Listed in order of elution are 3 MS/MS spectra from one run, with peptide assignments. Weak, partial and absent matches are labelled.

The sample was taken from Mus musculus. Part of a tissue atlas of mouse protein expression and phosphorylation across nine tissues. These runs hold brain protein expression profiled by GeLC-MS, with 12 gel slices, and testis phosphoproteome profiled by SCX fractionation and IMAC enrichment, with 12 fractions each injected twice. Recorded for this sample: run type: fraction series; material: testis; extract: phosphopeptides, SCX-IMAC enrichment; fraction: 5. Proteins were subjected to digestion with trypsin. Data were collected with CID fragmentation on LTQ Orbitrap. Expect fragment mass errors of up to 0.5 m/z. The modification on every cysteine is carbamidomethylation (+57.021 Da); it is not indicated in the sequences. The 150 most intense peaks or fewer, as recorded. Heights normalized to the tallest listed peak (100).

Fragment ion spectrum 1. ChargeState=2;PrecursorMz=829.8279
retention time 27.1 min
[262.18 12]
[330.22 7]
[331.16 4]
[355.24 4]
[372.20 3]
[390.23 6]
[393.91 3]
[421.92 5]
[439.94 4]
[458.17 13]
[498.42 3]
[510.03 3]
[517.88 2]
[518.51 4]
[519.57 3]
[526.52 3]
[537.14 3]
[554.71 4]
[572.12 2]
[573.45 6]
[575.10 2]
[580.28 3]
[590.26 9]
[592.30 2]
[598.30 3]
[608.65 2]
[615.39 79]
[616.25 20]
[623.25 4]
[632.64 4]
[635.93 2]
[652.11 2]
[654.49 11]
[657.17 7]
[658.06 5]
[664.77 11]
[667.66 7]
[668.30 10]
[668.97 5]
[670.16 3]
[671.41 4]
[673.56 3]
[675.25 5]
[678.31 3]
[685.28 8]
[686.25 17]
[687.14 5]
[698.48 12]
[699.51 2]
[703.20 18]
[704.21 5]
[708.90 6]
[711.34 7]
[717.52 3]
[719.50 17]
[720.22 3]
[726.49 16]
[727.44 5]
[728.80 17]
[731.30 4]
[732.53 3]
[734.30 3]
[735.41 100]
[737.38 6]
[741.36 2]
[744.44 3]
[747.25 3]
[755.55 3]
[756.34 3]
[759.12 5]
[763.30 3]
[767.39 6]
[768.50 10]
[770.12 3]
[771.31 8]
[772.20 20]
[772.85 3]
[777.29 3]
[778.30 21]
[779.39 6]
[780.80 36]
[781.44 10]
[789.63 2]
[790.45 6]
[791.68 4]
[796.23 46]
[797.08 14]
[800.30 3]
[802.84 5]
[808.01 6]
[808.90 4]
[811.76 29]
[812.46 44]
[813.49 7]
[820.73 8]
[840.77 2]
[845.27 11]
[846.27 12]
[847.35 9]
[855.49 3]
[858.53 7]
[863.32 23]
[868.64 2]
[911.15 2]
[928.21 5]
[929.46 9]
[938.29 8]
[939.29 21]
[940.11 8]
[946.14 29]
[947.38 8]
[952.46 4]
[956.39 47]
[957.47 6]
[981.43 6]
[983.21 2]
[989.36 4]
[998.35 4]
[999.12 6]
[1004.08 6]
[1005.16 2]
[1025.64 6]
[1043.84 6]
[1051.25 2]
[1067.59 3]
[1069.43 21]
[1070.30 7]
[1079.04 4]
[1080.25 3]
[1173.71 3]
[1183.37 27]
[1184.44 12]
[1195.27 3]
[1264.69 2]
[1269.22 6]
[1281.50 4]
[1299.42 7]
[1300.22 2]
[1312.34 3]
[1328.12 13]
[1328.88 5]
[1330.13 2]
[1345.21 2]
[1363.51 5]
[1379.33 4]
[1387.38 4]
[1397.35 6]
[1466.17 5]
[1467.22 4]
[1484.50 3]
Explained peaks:
262.18: y2 +SR
390.23: y3 +Q
615.39: y5 +PQ
796.23: y6 +T[Phospho]
956.39: y7 +C
1069.43: y8 +L
1183.37: y9 +N
728.80: y12^2 +GSE
590.26: b6
703.20: b7 +L
863.32: b8 +C
1397.35: b12
1484.50: b13 +S
372.20: y3-18
598.30: y5-17
698.48: y6-98
778.30: y6-18
938.29: y7-18
939.29: y7-17
458.17: b5-18
572.12: b6-18
685.28: b7-18
686.25: b7-17
845.27: b8-18
846.27: b8-17
946.14: b9-98
1299.42: b12-98
780.80: precursor-98^2
820.73: precursor-18^2
616.25: y5+i
687.14: b7-17+i
699.51: y6-98+i
704.21: b7+i
797.08: y6+i
940.11: y7-17+i
957.47: y7+i
1070.30: y8+i
1184.44: y9+i
1300.22: b12-98+i
Peptide call: SDGSENLCT[Phospho]PQQSR (99%)
Mods: phosphorylation on T9 | Backbone bonds with an ion: 9 of 13 | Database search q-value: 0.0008 | Precursor neutral mass: 1657.641 Da | Order taken from the database: S1-D2, G3-E5, P10-Q11

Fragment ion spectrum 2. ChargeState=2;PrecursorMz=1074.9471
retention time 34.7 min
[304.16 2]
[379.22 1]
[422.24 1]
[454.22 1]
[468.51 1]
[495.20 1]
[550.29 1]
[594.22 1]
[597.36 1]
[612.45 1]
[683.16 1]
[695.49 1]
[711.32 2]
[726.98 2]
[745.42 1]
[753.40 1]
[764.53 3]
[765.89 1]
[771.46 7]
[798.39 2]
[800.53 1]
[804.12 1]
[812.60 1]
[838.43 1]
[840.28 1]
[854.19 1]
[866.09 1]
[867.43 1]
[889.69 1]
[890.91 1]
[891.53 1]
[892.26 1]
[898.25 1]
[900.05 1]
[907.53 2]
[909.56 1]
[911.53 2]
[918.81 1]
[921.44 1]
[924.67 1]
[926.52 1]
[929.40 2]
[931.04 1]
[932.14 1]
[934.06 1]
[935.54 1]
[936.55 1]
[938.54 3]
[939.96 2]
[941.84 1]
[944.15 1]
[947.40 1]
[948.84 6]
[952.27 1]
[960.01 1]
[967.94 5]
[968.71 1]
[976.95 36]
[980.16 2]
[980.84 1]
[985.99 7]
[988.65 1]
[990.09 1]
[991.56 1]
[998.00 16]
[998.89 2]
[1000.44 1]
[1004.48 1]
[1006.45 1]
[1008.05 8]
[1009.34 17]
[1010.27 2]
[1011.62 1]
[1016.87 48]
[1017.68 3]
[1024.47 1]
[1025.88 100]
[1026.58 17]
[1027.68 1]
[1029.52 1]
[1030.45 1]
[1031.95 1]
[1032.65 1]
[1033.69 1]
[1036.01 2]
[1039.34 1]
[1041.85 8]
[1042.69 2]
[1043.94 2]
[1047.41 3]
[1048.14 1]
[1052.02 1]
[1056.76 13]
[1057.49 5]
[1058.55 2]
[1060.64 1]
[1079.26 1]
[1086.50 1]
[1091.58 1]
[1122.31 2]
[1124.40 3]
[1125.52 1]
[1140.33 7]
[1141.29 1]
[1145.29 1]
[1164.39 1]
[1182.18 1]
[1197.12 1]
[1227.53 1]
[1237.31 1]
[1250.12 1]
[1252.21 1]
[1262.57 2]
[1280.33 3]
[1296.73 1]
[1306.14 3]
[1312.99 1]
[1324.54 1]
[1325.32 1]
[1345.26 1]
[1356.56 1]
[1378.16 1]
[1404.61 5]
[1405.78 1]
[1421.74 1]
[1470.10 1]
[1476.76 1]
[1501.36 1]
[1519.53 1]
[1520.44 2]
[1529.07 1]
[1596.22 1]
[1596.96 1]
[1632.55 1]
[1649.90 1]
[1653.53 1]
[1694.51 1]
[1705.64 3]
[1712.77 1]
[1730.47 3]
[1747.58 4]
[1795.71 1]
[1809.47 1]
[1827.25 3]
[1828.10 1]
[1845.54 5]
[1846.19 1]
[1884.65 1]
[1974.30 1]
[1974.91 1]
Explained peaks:
771.46: y6
1009.34: y8 +GT[Phospho]
1124.40: y9 +D
1404.61: y11 +S[Phospho]I
1705.64: y14 +SVD
998.00: y17^2 +TST
1140.33: b11
1730.47: b16
1845.54: b17 +D
911.53: y8-98
1026.58: y9-98
1520.44: y13-98
948.84: y17-98^2
1122.31: b11-18
1280.33: b13-98
1747.58: b17-98
1025.88: precursor-98^2
1010.27: y8+i
1027.68: y9-98+i
1125.52: y9+i
1141.29: b11+i
1405.78: y11+i
Peptide call: GPTSTSVDS[Phospho]IDGT[Phospho]PVRDER (95%)
Mods: phosphorylation on S9 and phosphorylation on T13 | Backbone bonds with an ion: 8 of 18 | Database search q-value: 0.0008 | Precursor neutral mass: 2147.880 Da | Order taken from the database: G1-P2, T3-T5, S6-D8, S9-I10, G12-T13, P14-R16, E18-R19

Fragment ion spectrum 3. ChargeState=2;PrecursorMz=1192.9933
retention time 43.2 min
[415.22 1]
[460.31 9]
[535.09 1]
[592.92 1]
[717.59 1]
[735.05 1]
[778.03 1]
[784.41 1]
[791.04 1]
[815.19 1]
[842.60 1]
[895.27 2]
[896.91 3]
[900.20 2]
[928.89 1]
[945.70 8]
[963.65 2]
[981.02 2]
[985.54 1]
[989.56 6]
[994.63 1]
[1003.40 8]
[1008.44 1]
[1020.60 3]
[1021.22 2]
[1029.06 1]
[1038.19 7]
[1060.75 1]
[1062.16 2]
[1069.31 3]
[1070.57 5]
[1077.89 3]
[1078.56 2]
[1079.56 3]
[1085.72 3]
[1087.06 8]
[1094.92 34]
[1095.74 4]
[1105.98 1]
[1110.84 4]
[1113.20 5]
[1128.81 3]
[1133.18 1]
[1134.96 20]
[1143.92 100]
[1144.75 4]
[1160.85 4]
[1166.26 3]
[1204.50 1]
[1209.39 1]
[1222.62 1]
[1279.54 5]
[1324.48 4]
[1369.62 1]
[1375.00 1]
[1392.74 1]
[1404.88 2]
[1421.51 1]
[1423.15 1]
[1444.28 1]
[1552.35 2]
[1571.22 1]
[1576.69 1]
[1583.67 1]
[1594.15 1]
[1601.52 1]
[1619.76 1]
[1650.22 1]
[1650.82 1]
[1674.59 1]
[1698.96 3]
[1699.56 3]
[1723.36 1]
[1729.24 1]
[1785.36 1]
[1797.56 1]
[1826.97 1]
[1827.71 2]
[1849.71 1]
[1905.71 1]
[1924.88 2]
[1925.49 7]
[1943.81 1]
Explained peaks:
460.31: y4
1279.54: y12
945.70: y17^2
1003.40: y18^2 +D
1087.06: y19^2 +S[Phospho]
1925.49: b17
896.91: y17-98^2
1038.19: y19-98^2
1077.89: y19-18^2
1094.92: y20-98^2
895.27: b8-98
1008.44: b9-98
1209.39: b12-98
1324.48: b13-98
1552.35: b15-98
1699.56: b16-98
1827.71: b17-98
1020.60: b19-98^2
1143.92: precursor-98^2
Peptide call: VIS[Phospho]DS[Phospho]ESDIGGSDVEFKPDTK (70%) / VIS[Phospho]DSES[Phospho]DIGGSDVEFKPDTK (25%)
Same sequence; the site is what is uncertain.
Precursor neutral mass: 2383.972 Da